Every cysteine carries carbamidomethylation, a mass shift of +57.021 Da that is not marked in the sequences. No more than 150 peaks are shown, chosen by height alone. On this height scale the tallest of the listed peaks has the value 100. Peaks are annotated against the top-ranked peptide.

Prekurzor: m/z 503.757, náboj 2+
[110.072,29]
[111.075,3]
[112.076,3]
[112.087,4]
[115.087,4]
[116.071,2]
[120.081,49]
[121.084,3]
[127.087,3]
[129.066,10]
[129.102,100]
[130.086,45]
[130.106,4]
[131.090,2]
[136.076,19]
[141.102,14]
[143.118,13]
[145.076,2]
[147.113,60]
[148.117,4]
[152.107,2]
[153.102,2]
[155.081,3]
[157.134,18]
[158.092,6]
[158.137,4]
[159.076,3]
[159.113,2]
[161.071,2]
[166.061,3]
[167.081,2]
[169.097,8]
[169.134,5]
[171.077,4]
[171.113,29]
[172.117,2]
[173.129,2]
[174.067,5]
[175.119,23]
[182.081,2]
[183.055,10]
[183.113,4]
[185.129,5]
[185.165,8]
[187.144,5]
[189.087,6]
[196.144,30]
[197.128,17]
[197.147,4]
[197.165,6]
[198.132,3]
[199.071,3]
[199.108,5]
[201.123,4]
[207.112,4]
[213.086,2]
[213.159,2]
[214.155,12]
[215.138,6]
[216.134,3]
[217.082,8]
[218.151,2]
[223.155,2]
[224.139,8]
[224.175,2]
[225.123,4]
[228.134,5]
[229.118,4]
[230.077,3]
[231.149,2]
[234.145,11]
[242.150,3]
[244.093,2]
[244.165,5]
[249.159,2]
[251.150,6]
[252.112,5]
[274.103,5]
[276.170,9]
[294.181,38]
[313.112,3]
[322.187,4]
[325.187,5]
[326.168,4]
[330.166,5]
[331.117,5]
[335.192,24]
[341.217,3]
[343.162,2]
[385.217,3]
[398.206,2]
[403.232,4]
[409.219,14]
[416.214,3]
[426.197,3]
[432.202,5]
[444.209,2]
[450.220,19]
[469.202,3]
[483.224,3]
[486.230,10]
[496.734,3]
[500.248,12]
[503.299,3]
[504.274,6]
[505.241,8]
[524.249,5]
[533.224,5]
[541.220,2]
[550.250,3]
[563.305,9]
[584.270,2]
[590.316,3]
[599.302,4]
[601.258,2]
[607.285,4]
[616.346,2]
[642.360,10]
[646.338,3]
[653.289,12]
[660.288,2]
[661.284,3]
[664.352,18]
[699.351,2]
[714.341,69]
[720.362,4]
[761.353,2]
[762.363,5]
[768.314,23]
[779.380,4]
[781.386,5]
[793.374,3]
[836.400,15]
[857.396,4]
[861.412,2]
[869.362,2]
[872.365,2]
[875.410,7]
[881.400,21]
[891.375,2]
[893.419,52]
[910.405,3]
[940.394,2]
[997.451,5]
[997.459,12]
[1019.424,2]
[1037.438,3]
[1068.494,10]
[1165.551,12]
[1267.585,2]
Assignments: 147.11 -> y1 +K, 234.15 -> y2 +S, 335.19 -> y3 +T, 450.22 -> y4 +D, 563.31 -> y5 +L, 664.35 -> y6 +T, 779.38 -> y7 +D, 836.40 -> y8 +G, 893.42 -> y9 +G, 171.11 -> b2 +LG, 228.13 -> b3 +G, 343.16 -> b4 +D, 444.21 -> b5 +T, 129.10 -> y1-H2O, 130.09 -> y1-NH3, 216.13 -> y2-H2O, 646.34 -> y6-H2O, 875.41 -> y9-H2O, 153.10 -> b2-H2O, 426.20 -> b5-H2O, 143.12 -> a2, 416.21 -> a5, 230.08 -> internal GGD, 274.10 -> internal GDT, 330.17 -> internal DTL, 130.11 -> y1-H2O iso1, 131.09 -> y1-NH3 iso1, 148.12 -> y1 iso1, 172.12 -> b2 iso1
Hits:
1. LGGDTLDTSK [99%]
Calculated monoisotopic mass: 1005.4979 Da
Bond coverage: 9 of 9
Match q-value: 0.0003
Observed mass: 1005.499 Da
Order not shown by the fragments: none

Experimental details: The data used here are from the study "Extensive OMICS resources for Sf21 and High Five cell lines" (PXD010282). The study covers Spodoptera frugiperda and Trichoplusia ni. Sample conditions: strain: Sf21; material: cells; extract: tryptic peptides, high pH reversed-phase prefractionated; method: MaxQuant Andromeda peak list, HCD FTMS. The proteins underwent trypsin digestion. Fragments with a clear isotope pattern were recalculated as singly charged ions.